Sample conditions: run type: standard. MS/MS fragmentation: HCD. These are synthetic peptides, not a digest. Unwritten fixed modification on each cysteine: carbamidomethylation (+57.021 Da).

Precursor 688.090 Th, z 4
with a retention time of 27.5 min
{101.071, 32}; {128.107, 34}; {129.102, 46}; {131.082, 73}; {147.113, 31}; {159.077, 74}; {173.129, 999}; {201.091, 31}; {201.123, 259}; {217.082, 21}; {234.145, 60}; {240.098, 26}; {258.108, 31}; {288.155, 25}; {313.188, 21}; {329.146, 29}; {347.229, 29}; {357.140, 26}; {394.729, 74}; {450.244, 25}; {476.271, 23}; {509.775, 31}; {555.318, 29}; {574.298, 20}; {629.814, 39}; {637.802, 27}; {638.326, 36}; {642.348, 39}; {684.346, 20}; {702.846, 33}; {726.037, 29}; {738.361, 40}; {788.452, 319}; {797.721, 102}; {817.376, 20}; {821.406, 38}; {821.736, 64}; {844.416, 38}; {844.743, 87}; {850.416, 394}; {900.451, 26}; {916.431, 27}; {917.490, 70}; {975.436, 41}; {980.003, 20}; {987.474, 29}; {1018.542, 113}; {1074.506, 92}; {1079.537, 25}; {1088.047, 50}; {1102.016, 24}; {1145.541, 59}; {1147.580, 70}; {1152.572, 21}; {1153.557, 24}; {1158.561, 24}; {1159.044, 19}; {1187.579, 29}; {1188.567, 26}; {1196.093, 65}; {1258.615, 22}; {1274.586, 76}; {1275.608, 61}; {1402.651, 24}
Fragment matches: 147.113 y1, 234.145 y2, 347.229 y3, 476.271 y4, 788.452 y7, 394.729 y7^2, 917.490 y8, 1018.542 y9, 509.775 y9^2, 1147.580 y10, 574.298 y10^2, 638.326 y11^2, 702.846 y12^2, 738.361 y13^2, 980.003 y17^2, 1088.047 y19^2, 1152.572 y20^2, 1196.093 y21^2, 797.721 y21^3, 821.406 y22^3, 850.416 y23^3, 201.123 b2, 288.155 b3, 1258.615 b23^2, 129.102 y1-H2O, 450.244 y8-H2O^2, 629.814 y11-NH3^2, 1079.537 y19-NH3^2, 1187.579 y21-NH3^2, 173.129 a2, 131.082 int SA-CO, 159.077 int SA, 217.082 int SE, 240.098 int EQ-H2O, 258.108 int EQ, 313.188 int PSK, 329.146 int AEQ, 555.318 int PSKEL, 642.348 int PSKELS, 101.071 immonium Q, 821.736 y22^3 M+1
Interpretation: TVSASESEDRLVAEQETEPSKELSK
Confidence: firm, 99%
Theoretical neutral mass: 2748.3301 Da | Cleavages seen: 17 of 24 | Measured neutral mass: 2748.331 Da | Residues the ladder does not order: T1-V2, S7-E8, D9-V12, P19-K21